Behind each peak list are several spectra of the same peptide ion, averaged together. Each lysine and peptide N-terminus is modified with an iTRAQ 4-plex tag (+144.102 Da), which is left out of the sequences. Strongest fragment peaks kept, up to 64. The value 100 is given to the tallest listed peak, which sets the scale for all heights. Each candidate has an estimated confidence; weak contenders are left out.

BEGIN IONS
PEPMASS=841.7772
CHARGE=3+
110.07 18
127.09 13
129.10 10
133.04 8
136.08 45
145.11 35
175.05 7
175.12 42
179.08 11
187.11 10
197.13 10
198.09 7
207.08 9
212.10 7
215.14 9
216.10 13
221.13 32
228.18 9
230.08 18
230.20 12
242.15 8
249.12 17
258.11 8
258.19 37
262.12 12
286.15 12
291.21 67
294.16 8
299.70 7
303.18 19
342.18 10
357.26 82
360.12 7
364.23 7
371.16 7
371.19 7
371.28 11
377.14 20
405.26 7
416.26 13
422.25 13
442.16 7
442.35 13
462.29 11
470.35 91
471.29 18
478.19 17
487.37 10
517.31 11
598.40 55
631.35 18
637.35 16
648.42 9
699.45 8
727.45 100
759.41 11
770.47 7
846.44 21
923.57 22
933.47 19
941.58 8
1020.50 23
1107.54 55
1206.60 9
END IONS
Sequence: IVIQEITFNDVSSSSQNTLQR, secure
Monoisotopic mass: 2522.3098 Da
Peaks accounted for: 175.12 -> y1, 303.18 -> y2, 416.26 -> y3, 517.31 -> y4, 631.35 -> y5, 759.41 -> y6, 846.44 -> y7, 933.47 -> y8, 1020.50 -> y9, 1107.54 -> y10, 1206.60 -> y11, 258.19 -> b1, 357.26 -> b2, 470.35 -> b3, 598.40 -> b4, 727.45 -> b5, 941.58 -> b7, 286.15 -> y2-NH3, 923.57 -> b7-H2O, 230.20 -> a1, 442.35 -> a3, 699.45 -> a5, 187.11 -> internal VS, 197.13 -> internal IT-H2O, 198.09 -> internal SQ-H2O, 215.14 -> internal IT, 216.10 -> internal SQ, 221.13 -> internal TF-CO, 230.08 -> internal ND, 242.15 -> internal IQ, 249.12 -> internal TF, 258.11 -> internal QE, 262.12 -> internal FN, 371.19 -> internal IQE, 377.14 -> internal FND, 478.19 -> internal TFND, 145.11 -> intact tag

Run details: organism=Plasmodium falciparum. Fragmentation technique: HCD.